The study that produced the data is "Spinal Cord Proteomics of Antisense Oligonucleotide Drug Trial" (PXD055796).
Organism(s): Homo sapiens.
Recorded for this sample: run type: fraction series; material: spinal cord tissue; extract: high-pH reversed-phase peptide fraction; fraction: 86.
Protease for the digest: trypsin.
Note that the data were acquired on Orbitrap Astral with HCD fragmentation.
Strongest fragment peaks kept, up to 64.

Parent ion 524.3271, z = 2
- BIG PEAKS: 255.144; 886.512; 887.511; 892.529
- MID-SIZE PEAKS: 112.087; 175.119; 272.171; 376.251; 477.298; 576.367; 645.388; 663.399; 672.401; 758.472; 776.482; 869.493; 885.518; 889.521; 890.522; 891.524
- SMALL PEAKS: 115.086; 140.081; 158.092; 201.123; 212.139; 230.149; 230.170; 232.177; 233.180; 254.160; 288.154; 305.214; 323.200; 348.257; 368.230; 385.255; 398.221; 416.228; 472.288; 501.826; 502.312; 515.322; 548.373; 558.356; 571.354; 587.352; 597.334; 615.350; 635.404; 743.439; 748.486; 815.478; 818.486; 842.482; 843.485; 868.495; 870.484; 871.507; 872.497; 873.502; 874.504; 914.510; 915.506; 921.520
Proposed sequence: [+304.2071]-ATVSLPR
Confidence: 70%
Observed mass: 1046.640 Da
Peak annotations:
112.09	Imm-R-NH3
158.09	y(1)-NH3+
175.12	y(1)+
254.16	y(2)-H2O+
255.14	y(2)-NH3+
272.17	y(2)+
288.15	internal-TVS
305.21	intact tag
348.26	a(1)+
368.23	y(3)-NH3+
376.25	b(1)+
385.26	y(3)+
472.29	y(4)+
477.30	b(2)+
515.32	prec-H2O++
548.37	a(3)+
558.36	b(3)-H2O+
571.35	y(5)+
576.37	b(3)+
635.40	a(4)+
645.39	b(4)-H2O+
663.40	b(4)+
672.40	y(6)+
748.49	a(5)+
758.47	b(5)-H2O+
776.48	b(5)+